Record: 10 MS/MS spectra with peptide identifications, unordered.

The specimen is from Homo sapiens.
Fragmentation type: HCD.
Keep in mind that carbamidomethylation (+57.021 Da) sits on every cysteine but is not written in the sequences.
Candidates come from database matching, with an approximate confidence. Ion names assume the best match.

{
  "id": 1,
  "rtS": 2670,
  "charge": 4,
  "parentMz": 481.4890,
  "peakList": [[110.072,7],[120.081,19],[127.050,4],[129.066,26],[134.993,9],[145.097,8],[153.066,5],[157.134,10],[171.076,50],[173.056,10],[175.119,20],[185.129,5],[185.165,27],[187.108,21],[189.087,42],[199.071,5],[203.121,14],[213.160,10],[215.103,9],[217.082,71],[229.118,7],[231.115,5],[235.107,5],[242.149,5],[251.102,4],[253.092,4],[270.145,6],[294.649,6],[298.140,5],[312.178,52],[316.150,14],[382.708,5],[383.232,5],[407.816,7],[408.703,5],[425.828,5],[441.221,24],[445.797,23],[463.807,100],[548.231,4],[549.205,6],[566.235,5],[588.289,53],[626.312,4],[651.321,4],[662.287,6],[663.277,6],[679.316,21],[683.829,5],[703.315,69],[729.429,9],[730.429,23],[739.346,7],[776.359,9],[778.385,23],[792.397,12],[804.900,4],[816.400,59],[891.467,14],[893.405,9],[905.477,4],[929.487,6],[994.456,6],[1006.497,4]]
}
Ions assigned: 175.119: y1 +R | 312.178: y2 +H | 441.221: y3 +E | 588.289: y4 +F | 294.649: y4 2+ | 703.315: y5 +D | 235.107: y5 3+ | 816.400: y6 +L | 408.703: y6 2+ | 929.487: y7 +I | 626.312: y10 2+ +HNA | 683.829: y11 2+ +D | 217.082: b2 +TD | 316.150: b3 +V | 994.456: b9 | 739.346: y12-NH3 2+ | 199.071: b2-H2O | 298.140: b3-H2O | 189.087: a2 | 157.134: AI-CO internal | 185.129: AI internal | 185.165: VL-CO internal | 187.108: DV-CO internal | 213.160: VL internal | 215.103: DV internal | 229.118: LD internal | 242.149: LQ internal | 253.092: DH internal | 110.072: Imm-H | 120.081: Imm-F
Candidate: TDVLQDHNAILDFEHR - firm, 99%
Intensity explained: 56% | Residues the ladder does not order: T1-D2, L4-Q5, H7-A9

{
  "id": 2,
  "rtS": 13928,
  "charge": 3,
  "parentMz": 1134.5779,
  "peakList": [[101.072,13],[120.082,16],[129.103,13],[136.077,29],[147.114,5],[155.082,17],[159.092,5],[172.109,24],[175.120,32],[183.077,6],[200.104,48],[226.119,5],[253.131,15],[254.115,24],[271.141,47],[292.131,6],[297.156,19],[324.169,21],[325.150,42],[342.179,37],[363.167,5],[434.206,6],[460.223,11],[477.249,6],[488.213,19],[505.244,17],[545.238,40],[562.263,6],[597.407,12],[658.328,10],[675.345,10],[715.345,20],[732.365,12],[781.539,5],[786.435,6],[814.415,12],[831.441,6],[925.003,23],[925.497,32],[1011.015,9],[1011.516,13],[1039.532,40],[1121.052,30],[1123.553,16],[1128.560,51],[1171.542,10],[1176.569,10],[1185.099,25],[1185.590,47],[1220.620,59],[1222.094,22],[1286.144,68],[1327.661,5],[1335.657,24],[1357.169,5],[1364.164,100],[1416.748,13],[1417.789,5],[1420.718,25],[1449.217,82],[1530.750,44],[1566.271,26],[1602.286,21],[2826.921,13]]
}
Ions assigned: 175.120: y1 +R | 597.407: y5 | 781.539: y7 +AL | 786.435: y13 2+ | 925.003: y15 2+ +NY | 1011.015: y17 2+ +GD | 1039.532: y18 2+ +G | 1121.052: y19 2+ +Y | 1185.099: y20 2+ +Q | 1220.620: y21 2+ +A | 1286.144: y22 2+ +M | 1335.657: y23 2+ +V | 1364.164: y24 2+ +G | 1420.718: y25 2+ +L | 1449.217: y26 2+ +G | 1530.750: y27 2+ +Y | 1566.271: y28 2+ +A | 200.104: b2 +QA | 271.141: b3 +A | 342.179: b4 +A | 505.244: b5 +Y | 562.263: b6 +G | 675.345: b7 +L | 732.365: b8 +G | 831.441: b9 +V | 1176.569: y20-NH3 2+ | 183.077: b2-NH3 | 253.131: b3-H2O | 254.115: b3-NH3 | 324.169: b4-H2O | 325.150: b4-NH3 | 488.213: b5-NH3 | 545.238: b6-NH3 | 658.328: b7-NH3 | 715.345: b8-NH3 | 814.415: b9-NH3 | 101.072: a1 | 172.109: a2 | 477.249: a5 | 1128.560: precursor-H2O 3+ | 292.131: QY internal | 363.167: AQY internal | 120.082: Imm-F | 136.077: Imm-Y | 925.497: y15 2+ iso1 | 1011.516: y17 2+ iso1
Candidate: QAAAYGLGVMAQYGGDNYRPFCTEALPLLVR - good, 90%
Intensity explained: 84% | Residues the ladder does not order: Q1-A2, G15-D16, N17-Y18, R19-E24, A25-L26, P27-V30

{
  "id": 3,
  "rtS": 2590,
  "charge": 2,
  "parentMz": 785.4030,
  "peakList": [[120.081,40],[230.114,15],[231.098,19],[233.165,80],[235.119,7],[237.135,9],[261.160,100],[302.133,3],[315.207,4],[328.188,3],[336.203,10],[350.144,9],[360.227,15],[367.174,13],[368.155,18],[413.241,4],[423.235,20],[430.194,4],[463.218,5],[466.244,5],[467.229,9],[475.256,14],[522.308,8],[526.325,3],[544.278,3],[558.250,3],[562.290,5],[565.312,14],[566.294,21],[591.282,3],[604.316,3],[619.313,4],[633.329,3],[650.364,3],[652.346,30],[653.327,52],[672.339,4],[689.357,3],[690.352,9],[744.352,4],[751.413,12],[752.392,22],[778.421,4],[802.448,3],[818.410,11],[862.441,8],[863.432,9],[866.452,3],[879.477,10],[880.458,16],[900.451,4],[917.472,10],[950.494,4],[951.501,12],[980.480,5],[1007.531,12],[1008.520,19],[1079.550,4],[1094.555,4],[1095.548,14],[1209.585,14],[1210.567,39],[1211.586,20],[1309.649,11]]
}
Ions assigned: 231.098: y2 +PN[+0.9840] | 368.155: y3 +H | 467.229: y4 +V | 566.294: y5 +V | 653.327: y6 +S | 752.392: y7 +V | 880.458: y8 +Q | 951.501: y9 +A | 1008.520: y10 +G | 1095.548: y11 +S | 1210.567: y12 +D | 1309.649: y13 +V | 261.160: b2 +FL | 360.227: b3 +V | 475.256: b4 +D | 562.290: b5 +S | 619.313: b6 +G | 690.352: b7 +A | 818.410: b8 +Q | 917.472: b9 +V | 350.144: y3-H2O | 862.441: y8-H2O | 863.432: y8-NH3 | 544.278: b5-H2O | 672.339: b7-H2O | 900.451: b9-NH3 | 233.165: a2 | 235.119: HP internal | 237.135: VH internal | 302.133: VDS internal | 328.188: LVD internal | 336.203: VVH internal | 423.235: SVVH internal | 120.081: Imm-F
Candidate: FLVDSGAQVSVVHPN[+0.9840] - good, 90%
Intensity explained: 74% | Residues the ladder does not order: F1-L2, P14-N15

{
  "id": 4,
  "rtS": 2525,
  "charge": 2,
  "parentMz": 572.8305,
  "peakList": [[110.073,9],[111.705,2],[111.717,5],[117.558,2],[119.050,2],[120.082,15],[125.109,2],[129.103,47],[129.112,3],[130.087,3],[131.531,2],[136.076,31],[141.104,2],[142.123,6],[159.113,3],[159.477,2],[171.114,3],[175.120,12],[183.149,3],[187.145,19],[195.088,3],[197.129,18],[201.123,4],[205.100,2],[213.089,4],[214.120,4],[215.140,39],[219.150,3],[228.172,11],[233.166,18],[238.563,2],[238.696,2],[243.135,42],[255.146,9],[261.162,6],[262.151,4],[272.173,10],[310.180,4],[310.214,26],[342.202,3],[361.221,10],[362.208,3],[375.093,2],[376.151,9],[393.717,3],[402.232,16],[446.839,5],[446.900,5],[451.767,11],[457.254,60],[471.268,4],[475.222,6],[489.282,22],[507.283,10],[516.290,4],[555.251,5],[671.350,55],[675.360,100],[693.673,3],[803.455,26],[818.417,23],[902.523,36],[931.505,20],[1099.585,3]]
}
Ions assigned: 175.120: y1 +R | 262.151: y2 +S | 361.221: y3 +V | 489.282: y4 +Q | 675.360: y5 +W | 803.455: y6 +K | 402.232: y6 2+ | 214.120: b2 +[+43.0058]-VA | 471.268: y4-H2O | 393.717: y6-NH3 2+
Candidate: [+43.0058]-VAKKWQVSR - good, 90%
Intensity explained: 24% | Residues the ladder does not order: V1-A2

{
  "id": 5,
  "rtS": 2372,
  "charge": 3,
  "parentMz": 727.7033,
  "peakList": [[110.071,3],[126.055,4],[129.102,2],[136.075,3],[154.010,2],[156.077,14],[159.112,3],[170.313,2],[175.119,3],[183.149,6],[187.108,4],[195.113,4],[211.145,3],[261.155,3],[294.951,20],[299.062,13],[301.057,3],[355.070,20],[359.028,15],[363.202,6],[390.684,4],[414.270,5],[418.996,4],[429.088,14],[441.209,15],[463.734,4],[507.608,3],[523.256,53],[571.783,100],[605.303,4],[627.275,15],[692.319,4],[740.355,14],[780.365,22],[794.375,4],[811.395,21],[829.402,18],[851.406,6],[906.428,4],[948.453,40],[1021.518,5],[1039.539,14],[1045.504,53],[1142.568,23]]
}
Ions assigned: 156.077: y1 +H | 441.209: y4 +PST | 780.365: y7 +PQN | 390.684: y7 2+ | 851.406: y8 +A | 948.453: y9 +P | 1045.504: y10 +P | 523.256: y10 2+ | 1142.568: y11 +P | 571.783: y11 2+ | 187.108: b2 +SV | 829.402: b9 | 1039.539: b11 +PL | 627.275: b7-H2O | 740.355: b8-H2O | 811.395: b9-H2O | 159.112: a2 | 183.149: PL-CO internal | 195.113: PP internal | 211.145: PL internal | 363.202: PPPA internal | 605.303: PPAPQN internal | 110.071: Imm-H
Candidate: SVGSQDALAPLPPPAPQNPSTH - good, 90%
Intensity explained: 76% | Residues the ladder does not order: S1-V2, G3-A9, P10-L11, P16-N18, P19-T21

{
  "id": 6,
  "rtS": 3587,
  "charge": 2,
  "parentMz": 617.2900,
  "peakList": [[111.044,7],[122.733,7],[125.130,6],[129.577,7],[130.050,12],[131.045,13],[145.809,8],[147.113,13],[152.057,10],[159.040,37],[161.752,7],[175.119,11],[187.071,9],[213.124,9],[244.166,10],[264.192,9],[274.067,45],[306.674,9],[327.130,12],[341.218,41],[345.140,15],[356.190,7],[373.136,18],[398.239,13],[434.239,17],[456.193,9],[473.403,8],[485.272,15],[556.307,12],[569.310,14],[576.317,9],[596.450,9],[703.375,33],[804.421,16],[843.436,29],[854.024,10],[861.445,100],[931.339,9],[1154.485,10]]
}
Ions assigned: 147.113: y1 +K | 244.166: y2 +P | 341.218: y3 +P | 398.239: y4 +G | 485.272: y5 +S | 556.307: y6 +A | 703.375: y7 +F | 804.421: y8 +T | 861.445: y9 +G | 159.040: b1 +[+43.0058]-D | 274.067: b2 +D | 373.136: b3 +V | 843.436: y9-H2O | 131.045: a1 | 345.140: a3
Candidate: [+43.0058]-DDVGTFASGPPK - firm, 99%
Intensity explained: 64% | Residues the ladder does not order: none

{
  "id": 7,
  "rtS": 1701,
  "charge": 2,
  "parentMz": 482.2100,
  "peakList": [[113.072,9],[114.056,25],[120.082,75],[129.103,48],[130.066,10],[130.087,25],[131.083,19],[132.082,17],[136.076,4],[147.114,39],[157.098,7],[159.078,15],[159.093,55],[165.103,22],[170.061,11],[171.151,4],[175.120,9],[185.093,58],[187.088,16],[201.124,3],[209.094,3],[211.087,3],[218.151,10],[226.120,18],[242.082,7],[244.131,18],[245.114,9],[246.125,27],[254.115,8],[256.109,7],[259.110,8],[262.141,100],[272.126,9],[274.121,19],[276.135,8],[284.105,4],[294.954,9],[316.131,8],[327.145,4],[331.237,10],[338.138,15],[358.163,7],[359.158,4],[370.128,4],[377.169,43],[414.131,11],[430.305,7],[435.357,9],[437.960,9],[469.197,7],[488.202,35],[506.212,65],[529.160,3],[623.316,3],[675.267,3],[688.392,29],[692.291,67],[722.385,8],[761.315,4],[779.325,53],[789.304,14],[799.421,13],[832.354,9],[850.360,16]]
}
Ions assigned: 147.114: y1 +K | 262.141: y2 +D | 377.169: y3 +D | 506.212: y4 +E | 692.291: y5 +W | 779.325: y6 +S | 850.360: y7 +A | 114.056: b1 +[+42.0106]-A | 185.093: b2 +A | 272.126: b3 +S | 129.103: y1-H2O | 130.087: y1-NH3 | 245.114: y2-NH3 | 359.158: y3-H2O | 488.202: y4-H2O | 675.267: y5-NH3 | 338.138: y5-NH3 2+ | 761.315: y6-H2O | 832.354: y7-H2O | 254.115: b3-H2O | 157.098: a2 | 244.131: a3 | 131.083: AS-CO internal | 159.078: AS internal | 246.125: SW-CO internal | 256.109: SW-H2O internal | 274.121: SW internal | 316.131: WE internal | 159.093: Imm-W
Candidate: [+42.0106]-AASWEDDK - firm, 99%
Intensity explained: 68% | Residues the ladder does not order: none

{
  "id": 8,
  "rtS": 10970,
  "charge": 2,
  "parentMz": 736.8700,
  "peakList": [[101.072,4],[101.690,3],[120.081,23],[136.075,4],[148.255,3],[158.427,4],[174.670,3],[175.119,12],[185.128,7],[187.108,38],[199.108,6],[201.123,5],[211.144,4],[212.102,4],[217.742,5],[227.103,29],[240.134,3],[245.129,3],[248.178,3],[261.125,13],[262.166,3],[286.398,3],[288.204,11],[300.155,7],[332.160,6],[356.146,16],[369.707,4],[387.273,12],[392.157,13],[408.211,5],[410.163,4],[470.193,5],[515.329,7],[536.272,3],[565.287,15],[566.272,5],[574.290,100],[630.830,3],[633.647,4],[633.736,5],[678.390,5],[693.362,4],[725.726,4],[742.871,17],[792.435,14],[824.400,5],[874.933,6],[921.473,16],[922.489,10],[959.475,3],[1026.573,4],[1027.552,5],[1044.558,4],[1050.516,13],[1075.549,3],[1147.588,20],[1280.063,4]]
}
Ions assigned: 175.119: y1 +R | 288.204: y2 +L | 387.273: y3 +V | 515.329: y4 +Q | 678.390: y5 +Y | 792.435: y6 +N | 921.473: y7 +E | 1050.516: y8 +E | 1147.588: y9 +P | 574.290: y9 2+ | 630.830: y10 2+ +L | 565.287: y9-H2O 2+ | 199.108: PE-CO internal | 211.144: LP internal | 227.103: PE internal | 356.146: PEE internal | 101.072: Imm-Q | 136.075: Imm-Y
Candidate: [-17.0265]-QTLPEENYQVLR - good, 90%
Intensity explained: 54% | Residues the ladder does not order: Q1-T2

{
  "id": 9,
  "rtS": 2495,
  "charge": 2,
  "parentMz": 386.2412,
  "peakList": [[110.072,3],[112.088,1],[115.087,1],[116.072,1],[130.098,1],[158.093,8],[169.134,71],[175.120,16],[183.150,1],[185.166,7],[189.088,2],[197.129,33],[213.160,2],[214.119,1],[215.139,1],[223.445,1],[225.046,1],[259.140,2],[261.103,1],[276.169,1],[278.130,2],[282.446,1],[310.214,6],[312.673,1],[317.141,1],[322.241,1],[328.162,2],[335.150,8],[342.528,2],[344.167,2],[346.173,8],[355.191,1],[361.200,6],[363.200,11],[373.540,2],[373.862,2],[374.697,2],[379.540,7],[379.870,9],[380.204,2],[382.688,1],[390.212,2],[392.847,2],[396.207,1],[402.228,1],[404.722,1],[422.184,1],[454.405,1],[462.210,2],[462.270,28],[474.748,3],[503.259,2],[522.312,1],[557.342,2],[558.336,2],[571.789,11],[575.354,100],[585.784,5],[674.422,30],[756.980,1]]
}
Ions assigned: 175.120: y1 +R | 276.169: y2 +T | 363.200: y3 +S | 462.270: y4 +V | 575.354: y5 +L | 674.422: y6 +V | 197.129: b2 +PV | 310.214: b3 +L | 158.093: y1-NH3 | 259.140: y2-NH3 | 346.173: y3-NH3 | 557.342: y5-H2O | 169.134: a2 | 185.166: VL-CO internal | 189.088: ST internal | 213.160: VL internal | 112.088: Imm-R-NH3
Candidate: PVLVSTR - firm, 99%
Intensity explained: 76% | Residues the ladder does not order: none

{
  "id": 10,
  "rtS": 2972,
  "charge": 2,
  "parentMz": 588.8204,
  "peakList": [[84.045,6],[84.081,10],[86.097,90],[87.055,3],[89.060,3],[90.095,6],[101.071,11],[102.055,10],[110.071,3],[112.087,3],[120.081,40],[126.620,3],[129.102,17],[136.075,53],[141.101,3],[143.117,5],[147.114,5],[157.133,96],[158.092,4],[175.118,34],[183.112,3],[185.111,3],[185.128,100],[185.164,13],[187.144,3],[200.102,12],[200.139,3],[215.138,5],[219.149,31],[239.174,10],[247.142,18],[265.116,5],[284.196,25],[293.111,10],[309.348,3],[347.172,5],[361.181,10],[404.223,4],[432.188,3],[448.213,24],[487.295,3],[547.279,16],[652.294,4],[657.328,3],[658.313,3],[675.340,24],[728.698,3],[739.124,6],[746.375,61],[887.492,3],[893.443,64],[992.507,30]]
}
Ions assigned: 175.118: y1 +R | 361.181: y3 +GE | 448.213: y4 +S | 547.279: y5 +V | 675.340: y6 +Q | 746.375: y7 +A | 893.443: y8 +F | 992.507: y9 +V | 185.128: b2 +AI | 284.196: b3 +V | 158.092: y1-NH3 | 657.328: y6-H2O | 658.313: y6-NH3 | 157.133: a2 | 200.102: AQ internal | 219.149: VF-CO internal | 247.142: VF internal | 347.172: FAQ internal | 84.045: Imm-E-H2O | 86.097: Imm-L/I | 101.071: Imm-Q | 102.055: Imm-E | 112.087: Imm-R-NH3 | 120.081: Imm-F
Candidate: AIVFAQVSGER - firm, 99%
Intensity explained: 79% | Residues the ladder does not order: A1-I2, G9-E10